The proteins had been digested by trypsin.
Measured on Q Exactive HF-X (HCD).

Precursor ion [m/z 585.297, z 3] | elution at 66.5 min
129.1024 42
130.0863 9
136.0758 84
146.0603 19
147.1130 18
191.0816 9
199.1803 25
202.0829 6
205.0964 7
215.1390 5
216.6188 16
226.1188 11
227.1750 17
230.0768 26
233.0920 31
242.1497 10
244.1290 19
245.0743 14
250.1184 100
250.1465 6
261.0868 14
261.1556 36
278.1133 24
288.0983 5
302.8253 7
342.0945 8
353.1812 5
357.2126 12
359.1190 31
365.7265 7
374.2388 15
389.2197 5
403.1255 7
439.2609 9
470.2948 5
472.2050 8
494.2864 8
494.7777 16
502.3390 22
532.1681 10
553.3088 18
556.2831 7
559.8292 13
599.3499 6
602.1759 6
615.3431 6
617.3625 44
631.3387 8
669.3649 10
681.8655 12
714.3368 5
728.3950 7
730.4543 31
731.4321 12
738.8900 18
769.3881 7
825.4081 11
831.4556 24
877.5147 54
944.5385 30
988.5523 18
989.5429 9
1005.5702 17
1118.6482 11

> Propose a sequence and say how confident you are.
NYNDELQFLDKINK
How sure: very strong

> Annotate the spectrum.
147.1130: y1
261.1556: y2
374.2388: y3
502.3390: y4
617.3625: y5
730.4543: y6
365.7265: y6++
877.5147: y7
439.2609: y7++
1005.5702: y8
1118.6482: y9
559.8292: y9++
681.8655: y11++
738.8900: y12++
278.1133: b2
129.1024: y1-H2O
130.0863: y1-NH3
244.1290: y2-NH3
357.2126: y3-NH3
599.3499: y5-H2O
988.5523: y8-NH3
494.2864: y8-H2O++
494.7777: y8-NH3++
615.3431: y10-H2O++
261.0868: b2-NH3
250.1184: a2
202.0829: int(ND-CO)
230.0768: int(ND)
242.1497: int(LQ)
245.0743: int(DE)
359.1190: int(NDE)
389.2197: int(LQF)
470.2948: int(LDKI)
472.2050: int(NDEL)
136.0758: Y immonium

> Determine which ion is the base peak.
m/z 250.1184 is identified as a2, representing the first 2 residues (NY), charge 1+, minus CO.

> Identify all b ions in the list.
b2.

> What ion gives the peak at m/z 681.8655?
Ion: y11++. m/z: 681.8655. Corresponds to the last 11 residues (DELQFLDKINK), charge 2+.